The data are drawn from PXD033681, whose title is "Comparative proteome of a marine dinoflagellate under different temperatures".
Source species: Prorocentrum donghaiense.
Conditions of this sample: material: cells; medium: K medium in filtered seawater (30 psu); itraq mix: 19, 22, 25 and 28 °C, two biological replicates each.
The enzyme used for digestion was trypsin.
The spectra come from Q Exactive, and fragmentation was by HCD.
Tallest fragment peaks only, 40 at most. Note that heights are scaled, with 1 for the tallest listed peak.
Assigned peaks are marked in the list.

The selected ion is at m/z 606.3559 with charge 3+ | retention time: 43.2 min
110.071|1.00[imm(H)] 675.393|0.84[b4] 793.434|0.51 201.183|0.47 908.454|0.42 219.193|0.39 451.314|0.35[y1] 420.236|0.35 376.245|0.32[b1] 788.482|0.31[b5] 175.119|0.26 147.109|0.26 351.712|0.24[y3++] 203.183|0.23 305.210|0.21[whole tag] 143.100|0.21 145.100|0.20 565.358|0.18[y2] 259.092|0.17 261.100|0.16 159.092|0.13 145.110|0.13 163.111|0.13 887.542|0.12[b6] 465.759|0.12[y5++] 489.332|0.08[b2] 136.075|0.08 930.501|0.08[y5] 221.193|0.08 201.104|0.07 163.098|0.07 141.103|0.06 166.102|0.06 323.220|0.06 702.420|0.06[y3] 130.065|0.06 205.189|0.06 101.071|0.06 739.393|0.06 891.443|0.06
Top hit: (+304.21)-ALADLVPMHNK(+304.21) (0.99)
Modified residues: an iTRAQ 8-plex tag on the N-terminus and an iTRAQ 8-plex tag on K11
Formula: C67[13C]14H137N21[15N]2O21S
Error: -1.7 ppm
Cleavages seen: 8 of 10
From protein: CS domain-containing protein (PCOR1329_LOCUS85717, A0ABN9YJK8)
Position in protein: 583-593
Neutral mass: 1816.046 Da
Stretches of unproven order: A3-D4, P7-M8